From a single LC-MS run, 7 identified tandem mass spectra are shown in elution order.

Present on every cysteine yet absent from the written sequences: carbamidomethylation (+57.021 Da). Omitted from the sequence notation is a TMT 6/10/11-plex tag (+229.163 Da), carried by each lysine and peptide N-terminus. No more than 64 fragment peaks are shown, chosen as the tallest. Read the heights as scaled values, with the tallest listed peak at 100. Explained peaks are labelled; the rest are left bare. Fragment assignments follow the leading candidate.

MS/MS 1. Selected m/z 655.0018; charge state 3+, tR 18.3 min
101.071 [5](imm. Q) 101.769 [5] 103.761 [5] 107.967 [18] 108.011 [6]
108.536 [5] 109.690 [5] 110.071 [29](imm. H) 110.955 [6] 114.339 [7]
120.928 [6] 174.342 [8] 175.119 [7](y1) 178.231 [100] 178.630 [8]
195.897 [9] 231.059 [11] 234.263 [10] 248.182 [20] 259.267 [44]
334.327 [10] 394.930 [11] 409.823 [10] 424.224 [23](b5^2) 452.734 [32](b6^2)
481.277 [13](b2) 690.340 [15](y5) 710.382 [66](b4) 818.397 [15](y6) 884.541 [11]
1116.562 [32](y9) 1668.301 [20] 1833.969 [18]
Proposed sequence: HNTQHGLQQLNQCR (99%)
PTMs: only the fixed ones

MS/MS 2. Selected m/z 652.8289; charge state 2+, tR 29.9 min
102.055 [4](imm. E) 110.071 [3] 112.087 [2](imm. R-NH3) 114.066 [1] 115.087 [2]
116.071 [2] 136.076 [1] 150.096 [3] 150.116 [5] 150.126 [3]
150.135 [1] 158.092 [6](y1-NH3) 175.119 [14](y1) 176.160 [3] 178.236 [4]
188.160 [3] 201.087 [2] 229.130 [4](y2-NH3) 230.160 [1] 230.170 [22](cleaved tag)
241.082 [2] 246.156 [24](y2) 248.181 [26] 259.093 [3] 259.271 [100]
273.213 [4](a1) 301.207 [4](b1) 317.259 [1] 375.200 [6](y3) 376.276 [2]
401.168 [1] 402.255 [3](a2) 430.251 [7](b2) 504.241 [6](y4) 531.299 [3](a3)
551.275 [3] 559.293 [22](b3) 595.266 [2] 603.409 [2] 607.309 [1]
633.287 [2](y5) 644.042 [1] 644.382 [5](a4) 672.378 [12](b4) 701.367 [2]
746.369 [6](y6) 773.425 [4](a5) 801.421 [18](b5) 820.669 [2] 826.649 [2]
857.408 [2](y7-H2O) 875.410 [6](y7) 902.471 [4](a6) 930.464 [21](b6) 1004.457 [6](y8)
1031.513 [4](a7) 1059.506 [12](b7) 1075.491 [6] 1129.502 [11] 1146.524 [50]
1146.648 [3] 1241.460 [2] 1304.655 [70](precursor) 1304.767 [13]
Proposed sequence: AEEIEEEAR (99%)
PTMs: only the fixed ones

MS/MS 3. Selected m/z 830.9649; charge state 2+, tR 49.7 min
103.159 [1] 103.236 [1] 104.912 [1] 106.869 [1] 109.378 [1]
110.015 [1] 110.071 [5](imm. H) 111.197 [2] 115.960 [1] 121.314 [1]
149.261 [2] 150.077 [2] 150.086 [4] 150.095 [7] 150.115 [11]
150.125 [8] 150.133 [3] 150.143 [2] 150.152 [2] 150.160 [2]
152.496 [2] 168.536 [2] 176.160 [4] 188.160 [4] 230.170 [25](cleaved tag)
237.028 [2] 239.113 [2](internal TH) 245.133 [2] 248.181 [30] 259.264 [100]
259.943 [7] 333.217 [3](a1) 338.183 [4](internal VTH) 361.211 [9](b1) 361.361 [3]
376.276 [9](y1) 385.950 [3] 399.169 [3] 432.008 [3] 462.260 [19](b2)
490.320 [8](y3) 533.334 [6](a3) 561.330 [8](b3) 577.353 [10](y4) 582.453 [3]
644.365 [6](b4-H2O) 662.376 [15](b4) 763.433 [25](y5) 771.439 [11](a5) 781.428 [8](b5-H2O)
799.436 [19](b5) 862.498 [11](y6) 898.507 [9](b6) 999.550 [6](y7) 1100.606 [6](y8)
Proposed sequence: MTVTHVWSGGK (99%)
PTMs: only the fixed ones

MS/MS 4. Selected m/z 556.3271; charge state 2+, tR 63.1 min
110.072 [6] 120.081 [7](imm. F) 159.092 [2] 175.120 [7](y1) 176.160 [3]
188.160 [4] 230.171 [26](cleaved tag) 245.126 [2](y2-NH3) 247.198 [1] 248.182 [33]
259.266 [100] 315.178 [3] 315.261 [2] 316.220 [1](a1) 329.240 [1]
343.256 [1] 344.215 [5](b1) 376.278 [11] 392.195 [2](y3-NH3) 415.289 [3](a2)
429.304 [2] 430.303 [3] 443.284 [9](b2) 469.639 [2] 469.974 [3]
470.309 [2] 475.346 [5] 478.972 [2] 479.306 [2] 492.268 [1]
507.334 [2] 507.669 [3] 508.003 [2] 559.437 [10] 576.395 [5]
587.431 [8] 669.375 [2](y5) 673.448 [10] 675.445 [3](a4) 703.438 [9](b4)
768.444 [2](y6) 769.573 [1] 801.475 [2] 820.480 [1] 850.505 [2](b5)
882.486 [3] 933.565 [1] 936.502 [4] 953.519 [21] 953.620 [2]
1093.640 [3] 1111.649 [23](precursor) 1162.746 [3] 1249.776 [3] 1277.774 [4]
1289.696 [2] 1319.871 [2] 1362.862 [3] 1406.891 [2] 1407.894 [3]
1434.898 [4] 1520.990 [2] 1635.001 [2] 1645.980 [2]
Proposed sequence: NVLFFSR (90%)
PTMs: only the fixed ones

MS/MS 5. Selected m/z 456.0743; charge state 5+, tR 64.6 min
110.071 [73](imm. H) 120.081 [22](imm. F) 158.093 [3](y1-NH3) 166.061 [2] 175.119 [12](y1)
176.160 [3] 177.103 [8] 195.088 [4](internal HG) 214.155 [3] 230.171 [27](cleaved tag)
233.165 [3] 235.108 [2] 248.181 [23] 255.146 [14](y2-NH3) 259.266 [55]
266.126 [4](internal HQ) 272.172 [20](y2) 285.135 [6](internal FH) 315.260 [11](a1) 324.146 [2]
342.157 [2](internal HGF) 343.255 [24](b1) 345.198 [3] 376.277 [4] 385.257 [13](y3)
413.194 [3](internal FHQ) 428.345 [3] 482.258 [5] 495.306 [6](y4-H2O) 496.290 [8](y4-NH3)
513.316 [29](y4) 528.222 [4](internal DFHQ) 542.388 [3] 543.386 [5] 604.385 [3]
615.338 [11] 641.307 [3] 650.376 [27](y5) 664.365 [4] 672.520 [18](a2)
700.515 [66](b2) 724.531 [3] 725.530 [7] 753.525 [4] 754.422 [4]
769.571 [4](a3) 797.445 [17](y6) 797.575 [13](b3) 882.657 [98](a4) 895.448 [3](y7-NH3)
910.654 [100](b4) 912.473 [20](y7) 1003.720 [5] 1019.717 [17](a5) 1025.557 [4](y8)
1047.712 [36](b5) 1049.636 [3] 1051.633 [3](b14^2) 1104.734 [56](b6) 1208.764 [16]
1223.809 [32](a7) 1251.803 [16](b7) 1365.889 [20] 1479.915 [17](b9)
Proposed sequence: IKPIHGFIDFHQIPR (99%)
PTMs: only the fixed ones

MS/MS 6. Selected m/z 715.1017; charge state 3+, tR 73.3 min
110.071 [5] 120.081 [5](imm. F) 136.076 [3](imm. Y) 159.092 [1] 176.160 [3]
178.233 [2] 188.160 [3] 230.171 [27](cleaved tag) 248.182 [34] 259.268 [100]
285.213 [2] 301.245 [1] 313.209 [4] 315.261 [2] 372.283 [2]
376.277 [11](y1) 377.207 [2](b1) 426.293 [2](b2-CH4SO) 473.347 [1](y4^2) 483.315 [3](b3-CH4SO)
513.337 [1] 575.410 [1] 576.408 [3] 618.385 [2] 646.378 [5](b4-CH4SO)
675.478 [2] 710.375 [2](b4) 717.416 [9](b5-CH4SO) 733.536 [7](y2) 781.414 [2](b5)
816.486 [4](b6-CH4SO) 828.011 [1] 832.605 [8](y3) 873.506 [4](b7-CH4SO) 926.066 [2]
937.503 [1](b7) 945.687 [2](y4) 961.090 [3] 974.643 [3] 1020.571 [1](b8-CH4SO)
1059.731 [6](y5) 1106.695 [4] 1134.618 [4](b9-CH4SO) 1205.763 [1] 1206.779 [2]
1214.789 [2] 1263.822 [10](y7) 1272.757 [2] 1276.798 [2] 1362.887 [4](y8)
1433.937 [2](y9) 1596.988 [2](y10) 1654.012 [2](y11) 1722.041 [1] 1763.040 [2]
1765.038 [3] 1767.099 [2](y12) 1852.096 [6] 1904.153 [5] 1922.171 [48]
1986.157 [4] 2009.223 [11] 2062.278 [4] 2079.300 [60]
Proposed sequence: M[+15.9949]LGYAVGFNIVKK (99%)
PTMs: oxidation on M1

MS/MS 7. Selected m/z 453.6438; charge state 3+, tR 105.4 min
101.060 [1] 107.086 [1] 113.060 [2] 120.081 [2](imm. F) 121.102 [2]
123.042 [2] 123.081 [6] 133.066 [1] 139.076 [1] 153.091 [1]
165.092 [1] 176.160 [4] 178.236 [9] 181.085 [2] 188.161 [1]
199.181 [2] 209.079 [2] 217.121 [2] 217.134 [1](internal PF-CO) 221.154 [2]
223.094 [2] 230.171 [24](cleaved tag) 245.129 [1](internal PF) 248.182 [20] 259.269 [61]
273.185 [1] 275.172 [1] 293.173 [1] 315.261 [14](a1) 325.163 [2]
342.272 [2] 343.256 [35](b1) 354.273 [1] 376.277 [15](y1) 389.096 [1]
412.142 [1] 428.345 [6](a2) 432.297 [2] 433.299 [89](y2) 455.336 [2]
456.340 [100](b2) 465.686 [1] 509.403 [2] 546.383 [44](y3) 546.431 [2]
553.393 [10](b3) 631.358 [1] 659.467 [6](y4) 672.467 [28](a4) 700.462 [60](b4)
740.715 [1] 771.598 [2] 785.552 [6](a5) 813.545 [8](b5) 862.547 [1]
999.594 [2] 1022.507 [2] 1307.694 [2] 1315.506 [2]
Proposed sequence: IIPFLLGK (99%)
PTMs: only the fixed ones

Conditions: The sample was obtained from Bacillus subtilis PY79. The study asks how metabolic differentiation during sporulation, which depends on the mdfA (yjbA) gene, affects the proteome of mature Bacillus subtilis spores. Wild-type and mdfA deletion spores were labelled with two TMT10plex tags (129C and 130N), combined, and split into eight high-pH reversed-phase fractions. Spores lysed in 8 M urea, reduced with TCEP, alkylated with chloroacetamide, digested with LysC and trypsin, C18 desalted, TMT10plex labelled, high-pH reversed-phase fractionated into 8 fractions; nano-UPLC C18 with Orbitrap Fusion Lumos HCD data-dependent acquisition. Sample conditions: strain: PY79; material: mature spores; extract: high pH reversed-phase peptide fraction; fraction: 8. Protein digestion was performed with trypsin.